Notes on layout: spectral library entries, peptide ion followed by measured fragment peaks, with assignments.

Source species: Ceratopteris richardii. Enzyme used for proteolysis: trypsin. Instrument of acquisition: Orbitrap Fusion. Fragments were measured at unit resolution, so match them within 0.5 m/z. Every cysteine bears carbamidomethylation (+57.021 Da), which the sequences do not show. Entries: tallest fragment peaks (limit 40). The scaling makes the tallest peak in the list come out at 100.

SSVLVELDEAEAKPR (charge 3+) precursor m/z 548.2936
256.12 <13> b3-H2O
257.04 <3>
274.16 <19> b3
275.21 <4>
369.29 <4> b4-H2O
375.39 <2>
387.23 <14> b4
400.73 <3> y7(2+)
450.24 <2>
458.30 <8> y8(2+) or a5
468.27 <4> b5-H2O
486.28 <10> b5
490.39 <31> y13(3+)
491.36 <15>
509.22 <7>
514.85 <10> y9(2+)
515.97 <4>
530.37 <4>
539.10 <3>
540.19 <5>
542.26 <7>
579.41 <57> y10(2+)
580.25 <12>
580.98 <4>
587.27 <12> b11(2+) or a6
588.38 <3>
628.96 <86> y11(2+)
629.88 <18>
685.54 <100> y12(2+)
686.43 <23>
700.48 <4>
708.26 <6>
709.34 <7>
735.05 <57> y13(2+) or b14(2+)
735.90 <16>
778.70 <5> y14(2+)
783.47 <5>
821.37 <21>
822.45 <22>
823.36 <5>
Conf.: confident